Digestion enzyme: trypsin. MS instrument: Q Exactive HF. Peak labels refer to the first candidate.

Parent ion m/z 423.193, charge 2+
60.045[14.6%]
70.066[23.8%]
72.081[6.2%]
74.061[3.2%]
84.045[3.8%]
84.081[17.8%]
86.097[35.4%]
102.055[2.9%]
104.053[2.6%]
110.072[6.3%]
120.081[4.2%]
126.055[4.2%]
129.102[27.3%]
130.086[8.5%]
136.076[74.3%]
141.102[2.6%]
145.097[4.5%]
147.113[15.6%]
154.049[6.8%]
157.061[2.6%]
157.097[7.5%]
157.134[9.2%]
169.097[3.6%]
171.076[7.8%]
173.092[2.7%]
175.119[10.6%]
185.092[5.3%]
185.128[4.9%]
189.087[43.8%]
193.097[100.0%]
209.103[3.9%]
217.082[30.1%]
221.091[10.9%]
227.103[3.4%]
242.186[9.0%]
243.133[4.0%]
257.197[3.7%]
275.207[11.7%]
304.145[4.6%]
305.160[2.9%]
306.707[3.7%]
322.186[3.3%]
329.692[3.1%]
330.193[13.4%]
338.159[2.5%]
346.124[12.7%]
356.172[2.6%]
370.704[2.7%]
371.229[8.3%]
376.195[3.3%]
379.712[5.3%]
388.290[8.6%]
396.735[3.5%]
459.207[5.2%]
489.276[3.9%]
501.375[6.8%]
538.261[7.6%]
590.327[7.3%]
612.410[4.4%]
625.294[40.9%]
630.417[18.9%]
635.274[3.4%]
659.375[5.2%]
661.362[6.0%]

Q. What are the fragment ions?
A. 175.12 is y1+ +R; 322.19 is y2+ +F; 538.26 is y4+ +DT; 625.29 is y5+ +S; 221.09 is b2+ +GY; 305.16 is y2-NH3+; 304.15 is y5-H2O++; 193.10 is a2+; 60.05 is immonium S; 74.06 is immonium T; 120.08 is immonium F; 136.08 is immonium Y

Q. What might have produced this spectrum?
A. GYSDTFR (very likely)

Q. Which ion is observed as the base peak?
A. m/z 193.097 is identified as a2+, representing the first 2 residues (GY), charge 1+, minus CO.

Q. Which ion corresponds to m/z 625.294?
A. Assignment for m/z 625.294: y5+, i.e. the last 5 residues (SDTFR), charge 1+.

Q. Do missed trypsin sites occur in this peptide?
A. Zero.

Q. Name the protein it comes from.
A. Glycerol kinase (glpK, A0ABM5LU50), residues 118 to 124.